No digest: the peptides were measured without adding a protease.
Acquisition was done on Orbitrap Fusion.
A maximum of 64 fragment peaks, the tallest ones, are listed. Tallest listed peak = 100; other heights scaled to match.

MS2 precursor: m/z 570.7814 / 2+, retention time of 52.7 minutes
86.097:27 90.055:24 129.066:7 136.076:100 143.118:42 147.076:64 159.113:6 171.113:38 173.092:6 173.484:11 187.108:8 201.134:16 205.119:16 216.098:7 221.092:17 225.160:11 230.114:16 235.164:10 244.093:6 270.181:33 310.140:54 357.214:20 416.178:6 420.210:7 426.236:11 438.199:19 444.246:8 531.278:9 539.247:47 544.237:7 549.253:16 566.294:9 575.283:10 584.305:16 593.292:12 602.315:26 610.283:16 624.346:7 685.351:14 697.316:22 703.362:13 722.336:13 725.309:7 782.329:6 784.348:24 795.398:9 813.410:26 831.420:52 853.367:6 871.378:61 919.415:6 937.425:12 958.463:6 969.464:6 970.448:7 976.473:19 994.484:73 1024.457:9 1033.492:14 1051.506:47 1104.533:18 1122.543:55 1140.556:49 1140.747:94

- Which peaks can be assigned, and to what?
  90.055: y1
147.076: y2
310.140: y3
438.199: y4
539.247: y5
610.283: y6
697.316: y7
784.348: y8
871.378: y9
970.448: y10
171.113: b2
270.181: b3
357.214: b4
444.246: b5
531.278: b6
602.315: b7
703.362: b8
831.420: b9
994.484: b10
1051.506: b11
129.066: y2-H2O
853.367: y9-H2O
426.236: b5-H2O
584.305: b7-H2O
685.351: b8-H2O
813.410: b9-H2O
976.473: b10-H2O
1033.492: b11-H2O
143.118: a2
1140.556: p
159.113: int VS-CO
173.092: int AT
187.108: int VS
221.092: int YG
230.114: int TQ
86.097: immonium L/I
136.076: immonium Y

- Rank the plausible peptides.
  1. GLVSSSATQYGA [99%]

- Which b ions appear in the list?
  b2, b3, b4, b5, b6, b7, b8, b9, b10 and b11.

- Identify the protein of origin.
  Ataxin-2 (ATXN2, Q99700), residues 1086 to 1097.

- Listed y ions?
  y1, y2, y3, y4, y5, y6, y7, y8, y9 and y10.